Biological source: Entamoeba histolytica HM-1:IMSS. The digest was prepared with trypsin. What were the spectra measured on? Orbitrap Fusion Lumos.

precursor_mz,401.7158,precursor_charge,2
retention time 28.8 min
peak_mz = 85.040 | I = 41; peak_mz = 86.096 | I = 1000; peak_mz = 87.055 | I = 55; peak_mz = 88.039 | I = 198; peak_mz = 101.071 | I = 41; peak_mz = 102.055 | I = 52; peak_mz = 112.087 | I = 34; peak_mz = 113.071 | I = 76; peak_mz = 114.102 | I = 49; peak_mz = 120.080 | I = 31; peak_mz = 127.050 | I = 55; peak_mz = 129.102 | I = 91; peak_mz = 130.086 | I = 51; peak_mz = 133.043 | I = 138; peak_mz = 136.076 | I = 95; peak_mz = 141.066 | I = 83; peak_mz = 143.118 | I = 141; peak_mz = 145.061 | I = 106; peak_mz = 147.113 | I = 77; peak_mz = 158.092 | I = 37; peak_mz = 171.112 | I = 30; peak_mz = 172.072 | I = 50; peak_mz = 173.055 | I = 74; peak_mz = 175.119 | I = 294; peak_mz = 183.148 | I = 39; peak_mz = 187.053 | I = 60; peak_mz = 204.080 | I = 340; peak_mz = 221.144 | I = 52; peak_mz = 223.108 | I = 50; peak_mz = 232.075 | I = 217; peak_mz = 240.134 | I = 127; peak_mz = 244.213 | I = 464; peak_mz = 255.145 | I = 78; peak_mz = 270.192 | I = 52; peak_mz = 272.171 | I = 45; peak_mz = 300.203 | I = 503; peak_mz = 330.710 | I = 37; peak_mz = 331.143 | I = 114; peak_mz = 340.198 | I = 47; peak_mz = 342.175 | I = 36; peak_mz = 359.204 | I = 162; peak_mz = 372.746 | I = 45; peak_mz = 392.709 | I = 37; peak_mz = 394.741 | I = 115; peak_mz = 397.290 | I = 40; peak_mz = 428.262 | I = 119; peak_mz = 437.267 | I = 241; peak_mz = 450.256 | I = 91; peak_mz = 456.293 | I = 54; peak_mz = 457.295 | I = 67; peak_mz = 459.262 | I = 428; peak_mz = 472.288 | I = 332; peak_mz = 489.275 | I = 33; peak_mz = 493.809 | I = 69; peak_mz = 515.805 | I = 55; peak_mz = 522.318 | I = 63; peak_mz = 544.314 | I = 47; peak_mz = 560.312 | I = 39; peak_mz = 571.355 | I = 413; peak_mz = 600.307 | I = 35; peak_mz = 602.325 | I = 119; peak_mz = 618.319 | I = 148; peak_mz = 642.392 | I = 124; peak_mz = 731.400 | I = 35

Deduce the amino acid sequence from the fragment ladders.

A precursor at m/z 401.7158 with charge 2+ means a neutral mass of 801.417 Da.

Reading the y ions from the C-terminus, with water plus a proton (19.018) as the start:
y1 175.119: +156.101 = R
y2 272.171: +97.052 = P
y3 359.204: +87.033 = S
y4 472.288: +113.084 = L/I
y5 571.355: +99.067 = V
y6 642.392: +71.037 = A
Mass difference, last y ion to MH+: 160.03 = C(+57.02)

b series read N-terminus first; origin at a proton (1.007):
b2 232.075: +231.068 = tentatively A + C(+57.02), order unknown
b3 331.143: +99.068 = V

The matched sequence, C(cam)AVISPR, has a theoretical mass of 801.417 Da. The ladders do not distinguish L from I.

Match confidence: confident, 99%
Fragment assignments:
- y(1), 175.119
- y(2), 272.171
- y(3), 359.204
- y(4), 472.288
- y(5), 571.355
- y(6), 642.392
- b(2), 232.075
- b(3), 331.143
- y(1)-NH3, 158.092
- y(2)-NH3, 255.145
- y(3)-NH3, 342.175
- a(1), 133.043
- a(2), 204.080
- p-H2O++, 392.709
- int AV-CO, 143.118
- int AV, 171.112
- imm. L/I, 86.096
- imm. R-NH3, 112.087